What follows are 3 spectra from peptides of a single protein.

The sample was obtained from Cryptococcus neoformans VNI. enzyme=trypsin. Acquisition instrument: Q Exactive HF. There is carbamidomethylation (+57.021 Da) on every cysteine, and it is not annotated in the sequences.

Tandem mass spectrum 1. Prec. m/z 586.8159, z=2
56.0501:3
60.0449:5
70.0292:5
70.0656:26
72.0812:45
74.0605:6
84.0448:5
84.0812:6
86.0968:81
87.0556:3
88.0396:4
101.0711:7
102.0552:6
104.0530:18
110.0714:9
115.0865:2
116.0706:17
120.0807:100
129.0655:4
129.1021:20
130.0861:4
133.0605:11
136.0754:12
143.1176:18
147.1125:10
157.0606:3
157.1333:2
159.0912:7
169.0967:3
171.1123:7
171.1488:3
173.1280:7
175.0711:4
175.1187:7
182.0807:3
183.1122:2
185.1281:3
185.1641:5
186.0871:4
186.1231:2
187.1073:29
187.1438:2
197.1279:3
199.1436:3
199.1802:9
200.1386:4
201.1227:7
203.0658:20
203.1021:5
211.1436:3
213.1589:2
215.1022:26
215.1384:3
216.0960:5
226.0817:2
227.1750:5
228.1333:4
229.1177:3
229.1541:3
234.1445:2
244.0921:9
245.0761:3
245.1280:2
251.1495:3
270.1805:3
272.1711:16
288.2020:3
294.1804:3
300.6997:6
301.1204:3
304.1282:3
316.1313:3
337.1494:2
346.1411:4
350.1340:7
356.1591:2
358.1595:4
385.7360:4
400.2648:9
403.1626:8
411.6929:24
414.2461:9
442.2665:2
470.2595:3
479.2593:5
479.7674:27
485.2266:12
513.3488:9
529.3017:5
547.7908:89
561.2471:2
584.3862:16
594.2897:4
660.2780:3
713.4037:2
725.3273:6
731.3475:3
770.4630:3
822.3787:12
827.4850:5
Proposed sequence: DVMGWALKPR
How sure: near certain, 99%
Peak identities: imm P (70.0656), imm V (72.0812), imm K-NH3 (84.0812), imm L/I (86.0968), a1 (88.0396), imm M (104.0530), imm W (159.0912), y1 (175.1187), a2 (187.1073), b2 (215.1022), y2 (272.1711), b3 (346.1411), y6++ (385.7360), y3 (400.2648), b4 (403.1626), y7++ (414.2461), y8++ (479.7674), y4 (513.3488), y9++ (529.3017), y5 (584.3862), b6 (660.2780), y6 (770.4630), y7 (827.4850)
Further peaks fit a co-eluting peptide: SDFPMDGGAFK, charge 2, m/z 586.26; its peaks: y1 (147.1125), b2 (203.0658), y2 (294.1804), b3 (350.1340), y5 (479.2593), y6 (594.2897), y7 (725.3273), y8 (822.3787)

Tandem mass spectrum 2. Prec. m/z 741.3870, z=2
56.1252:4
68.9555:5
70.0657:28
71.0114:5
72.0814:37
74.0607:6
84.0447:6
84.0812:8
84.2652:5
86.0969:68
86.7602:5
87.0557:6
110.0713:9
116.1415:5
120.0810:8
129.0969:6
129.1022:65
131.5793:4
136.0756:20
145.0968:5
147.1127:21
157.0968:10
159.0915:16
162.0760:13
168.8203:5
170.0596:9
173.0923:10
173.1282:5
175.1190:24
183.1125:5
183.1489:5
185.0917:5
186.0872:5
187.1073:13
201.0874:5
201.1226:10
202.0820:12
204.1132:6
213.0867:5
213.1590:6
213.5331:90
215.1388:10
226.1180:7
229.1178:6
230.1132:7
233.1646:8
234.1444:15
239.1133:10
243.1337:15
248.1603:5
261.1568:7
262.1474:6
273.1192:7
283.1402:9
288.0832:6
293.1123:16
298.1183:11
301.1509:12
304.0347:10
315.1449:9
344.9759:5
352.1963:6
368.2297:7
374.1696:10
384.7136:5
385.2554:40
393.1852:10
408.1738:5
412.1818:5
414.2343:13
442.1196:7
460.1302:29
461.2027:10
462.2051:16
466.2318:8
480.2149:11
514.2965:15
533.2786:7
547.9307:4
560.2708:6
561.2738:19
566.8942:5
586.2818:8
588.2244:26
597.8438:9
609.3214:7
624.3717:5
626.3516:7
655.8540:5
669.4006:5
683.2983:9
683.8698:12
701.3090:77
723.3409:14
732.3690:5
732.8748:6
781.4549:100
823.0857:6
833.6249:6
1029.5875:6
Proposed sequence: DGDGDKIPAVEPLR
How sure: near certain, 99%
Peak identities: imm P (70.0657), imm V (72.0814), imm E-H2O (84.0447), imm K-NH3 (84.0812), imm L/I (86.0969), y1 (175.1190), b3 (288.0832), internal GDK (301.1509), y3-NH3 (368.2297), y3 (385.2554), internal GDKI (414.2343), b5-H2O (442.1196), b5 (460.1302), y4 (514.2965), b6 (588.2244), y11++ (597.8438), b7-H2O (683.2983), y13++ (683.8698), b7 (701.3090), precursor-NH3++ (732.8748), y7 (781.4549)

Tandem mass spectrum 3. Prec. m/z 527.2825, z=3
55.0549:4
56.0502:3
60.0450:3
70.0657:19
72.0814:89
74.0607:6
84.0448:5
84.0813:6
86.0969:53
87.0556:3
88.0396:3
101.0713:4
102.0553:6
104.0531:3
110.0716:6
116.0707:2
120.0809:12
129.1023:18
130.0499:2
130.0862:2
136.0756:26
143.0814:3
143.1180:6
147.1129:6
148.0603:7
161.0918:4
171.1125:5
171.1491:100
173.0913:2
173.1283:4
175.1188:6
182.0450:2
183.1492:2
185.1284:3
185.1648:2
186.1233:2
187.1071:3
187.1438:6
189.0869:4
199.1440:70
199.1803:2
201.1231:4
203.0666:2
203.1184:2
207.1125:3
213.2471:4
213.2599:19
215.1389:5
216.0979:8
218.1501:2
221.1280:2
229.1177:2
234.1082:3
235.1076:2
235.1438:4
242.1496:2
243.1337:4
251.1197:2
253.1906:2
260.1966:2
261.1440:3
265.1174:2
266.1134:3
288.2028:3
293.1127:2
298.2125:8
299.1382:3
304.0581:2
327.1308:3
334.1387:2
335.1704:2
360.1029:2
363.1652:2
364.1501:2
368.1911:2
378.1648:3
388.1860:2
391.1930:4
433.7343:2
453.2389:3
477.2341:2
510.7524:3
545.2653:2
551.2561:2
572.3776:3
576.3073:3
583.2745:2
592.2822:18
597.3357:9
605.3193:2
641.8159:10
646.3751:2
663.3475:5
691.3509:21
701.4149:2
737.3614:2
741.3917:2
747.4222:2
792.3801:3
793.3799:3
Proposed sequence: VVVVYDLESGKSER
How sure: near certain, 99%
Peak identities: imm S (60.0450), imm V (72.0814), imm E-H2O (84.0448), imm K-NH3 (84.0813), imm L/I (86.0969), imm D (88.0396), imm E (102.0553), imm Y (136.0756), a2 (171.1491), y1 (175.1188), internal GK (186.1233), b2 (199.1440), internal DL-CO (201.1231), internal LE-CO (215.1389), internal DL (229.1177), internal LE (243.1337), b3 (298.2125), internal VYD (378.1648), y7-NH3++ (388.1860), y3 (391.1930), y8++ (453.2389), internal VVYD (477.2341), y9++ (510.7524), y5 (576.3073), y10-H2O++ (583.2745), y10++ (592.2822), y11++ (641.8159), y6 (663.3475), y12++ (691.3509), y7 (792.3801)

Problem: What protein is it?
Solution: Dipeptidyl-peptidase V (CNAG_07771, J9VRU3).

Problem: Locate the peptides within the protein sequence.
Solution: VVVVYDLESGKSER (339-352), DGDGDKIPAVEPLR (451-464), DVMGWALKPR (495-504).

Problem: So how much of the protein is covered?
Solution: 5%, that is 38 of 756 residues.